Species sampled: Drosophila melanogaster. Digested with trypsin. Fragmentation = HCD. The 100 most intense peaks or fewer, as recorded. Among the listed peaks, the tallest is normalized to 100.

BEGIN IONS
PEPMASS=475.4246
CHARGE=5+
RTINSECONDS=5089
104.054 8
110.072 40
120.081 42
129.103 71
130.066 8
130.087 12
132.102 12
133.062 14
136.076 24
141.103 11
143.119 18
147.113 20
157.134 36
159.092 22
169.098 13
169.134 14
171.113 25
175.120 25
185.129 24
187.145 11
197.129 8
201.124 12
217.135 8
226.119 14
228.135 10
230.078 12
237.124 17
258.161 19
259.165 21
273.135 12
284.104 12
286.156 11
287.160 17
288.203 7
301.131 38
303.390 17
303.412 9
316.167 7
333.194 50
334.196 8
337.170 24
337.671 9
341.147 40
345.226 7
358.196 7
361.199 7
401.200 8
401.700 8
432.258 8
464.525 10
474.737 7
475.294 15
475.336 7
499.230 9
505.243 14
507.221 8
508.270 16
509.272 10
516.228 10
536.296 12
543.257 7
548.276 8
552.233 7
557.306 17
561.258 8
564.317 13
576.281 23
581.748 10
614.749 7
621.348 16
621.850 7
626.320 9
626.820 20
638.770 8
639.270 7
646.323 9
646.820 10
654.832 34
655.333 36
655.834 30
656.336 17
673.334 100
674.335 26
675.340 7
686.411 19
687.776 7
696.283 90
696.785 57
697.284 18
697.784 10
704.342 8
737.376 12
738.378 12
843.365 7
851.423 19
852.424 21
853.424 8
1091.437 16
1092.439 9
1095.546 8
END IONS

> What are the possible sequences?
YHGGHGPHSTMNDLPVPAGDWK [confident]

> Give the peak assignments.
673.33 y6, 696.28 b13²⁺, 129.10 y1-H2O, 696.79 b13²⁺ M+1, 333.19 y2, 341.15 int PAGD, 110.07 immonium H, 301.13 b2, 674.34 y6 M+1, 337.17 y6²⁺, 136.08 immonium Y, 576.28 y5, 159.09 immonium W, 852.42 y8-NH3, 147.11 y1, 697.28 b13²⁺ M+2, 226.12 int PAG, 505.24 y4, 273.14 a2, 130.09 y1-NH3, 516.23 b10²⁺, 697.78 b13²⁺ M+3, 464.53 b13³⁺, 581.75 b11²⁺, 337.67 y6²⁺ M+1, 853.42 y8-NH3 M+1, 638.77 b12²⁺, 104.05 immonium M, 507.22 b10-H2O²⁺, 334.20 y2 M+1, 639.27 b12²⁺ M+1, 675.34 y6 M+2, 687.78 b13-NH3²⁺, 843.37 b8, 552.23 b5, 316.17 y2-NH3